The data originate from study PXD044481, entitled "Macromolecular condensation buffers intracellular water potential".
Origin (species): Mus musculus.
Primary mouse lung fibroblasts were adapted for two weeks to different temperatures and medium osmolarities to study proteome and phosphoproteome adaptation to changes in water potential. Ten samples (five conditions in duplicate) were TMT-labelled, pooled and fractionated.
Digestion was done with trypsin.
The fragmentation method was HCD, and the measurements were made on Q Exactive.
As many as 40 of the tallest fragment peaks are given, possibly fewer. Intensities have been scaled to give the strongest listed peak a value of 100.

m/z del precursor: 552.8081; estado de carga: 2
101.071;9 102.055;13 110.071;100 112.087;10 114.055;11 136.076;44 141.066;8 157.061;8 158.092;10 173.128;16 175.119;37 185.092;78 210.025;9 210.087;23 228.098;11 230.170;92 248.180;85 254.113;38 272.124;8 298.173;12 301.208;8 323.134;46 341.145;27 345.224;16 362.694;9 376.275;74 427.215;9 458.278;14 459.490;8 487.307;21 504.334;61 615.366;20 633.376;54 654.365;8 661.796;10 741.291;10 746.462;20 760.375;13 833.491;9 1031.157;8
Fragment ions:
376.275  y1+
504.334  y2+
633.376  y3+
746.462  y4+
833.491  y5+
114.055  b1+
185.092  b2+
272.124  b3+
487.307  y2-NH3+
615.366  y3-H2O+
254.113  b3-H2O+
341.145  b4-H2O+
101.071  Imm-Q
102.055  Imm-E
230.170  tag ion
Likeliest peptide: [Acetyl]-AASSLEQK[TMT6plex] 99%
Modifications: acetylation on the N-terminus and a TMT 6/10/11-plex tag on K8 | Molecular formula: C44[13C]4H82N11[15N]O17 | Calculated monoisotopic mass: 1103.6025 Da | Mass error: -0.8 ppm | Share of listed intensity explained: 50% | Cleavages seen: 7 of 7 | Residues whose order the peaks leave open: none